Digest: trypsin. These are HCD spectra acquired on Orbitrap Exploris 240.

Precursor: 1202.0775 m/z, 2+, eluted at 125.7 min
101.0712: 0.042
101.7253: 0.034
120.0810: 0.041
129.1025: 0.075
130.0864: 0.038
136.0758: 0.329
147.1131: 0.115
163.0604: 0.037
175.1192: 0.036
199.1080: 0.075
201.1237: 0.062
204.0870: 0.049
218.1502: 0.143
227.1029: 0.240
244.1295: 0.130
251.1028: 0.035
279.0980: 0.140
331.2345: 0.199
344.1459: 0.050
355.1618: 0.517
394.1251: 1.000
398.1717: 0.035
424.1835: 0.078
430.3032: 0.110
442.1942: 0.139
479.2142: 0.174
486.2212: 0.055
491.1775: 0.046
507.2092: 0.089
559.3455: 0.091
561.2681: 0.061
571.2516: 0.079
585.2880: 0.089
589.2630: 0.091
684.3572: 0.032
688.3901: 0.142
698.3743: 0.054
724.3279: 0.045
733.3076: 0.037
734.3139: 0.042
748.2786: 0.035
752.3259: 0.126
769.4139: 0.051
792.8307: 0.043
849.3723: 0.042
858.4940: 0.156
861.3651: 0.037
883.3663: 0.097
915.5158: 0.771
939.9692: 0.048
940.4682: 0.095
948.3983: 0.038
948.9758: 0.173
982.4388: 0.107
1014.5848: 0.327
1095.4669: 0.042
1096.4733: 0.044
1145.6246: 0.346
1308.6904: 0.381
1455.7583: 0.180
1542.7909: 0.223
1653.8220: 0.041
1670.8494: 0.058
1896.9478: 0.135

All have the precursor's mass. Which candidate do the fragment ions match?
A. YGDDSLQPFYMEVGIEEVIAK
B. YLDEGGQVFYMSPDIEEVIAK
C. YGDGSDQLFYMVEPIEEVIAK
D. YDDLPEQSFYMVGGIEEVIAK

Best fit: D
b and y ions that find a matching peak: 7 for A, 6 for B, 6 for C and 23 for D.

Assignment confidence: firm
Labelled peaks: 101.0712 is imm(Q) | 120.0810 is imm(F) | 129.1025 is y1-18 | 130.0864 is y1-17 | 136.0758 is imm(Y) | 147.1131 is y1 | 199.1080 is internal-PE-28 | 201.1237 is y2-17 | 218.1502 is y2 | 227.1029 is internal-PE | 251.1028 is a2 | 279.0980 is b2 | 331.2345 is y3 | 344.1459 is internal-DDL | 355.1618 is internal-PEQ | 394.1251 is b3 | 398.1717 is internal-SFY | 430.3032 is y4 | 442.1942 is internal-PEQS | 479.2142 is a4 | 507.2092 is b4 | 559.3455 is y5 | 589.2630 is internal-PEQSF | 688.3901 is y6 | 733.3076 is b6 | 752.3259 is internal-PEQSFY | 858.4940 is y8 | 861.3651 is b7 | 915.5158 is y9 | 939.9692 is y17-18^2+ | 940.4682 is y17-17^2+ | 948.3983 is b8 | 948.9758 is y17^2+ | 1014.5848 is y10 | 1095.4669 is b9 | 1096.4733 is b9 M+1 | 1145.6246 is y11 | 1308.6904 is y12 | 1455.7583 is y13 | 1542.7909 is y14 | 1653.8220 is y15-17 | 1670.8494 is y15 | 1896.9478 is y17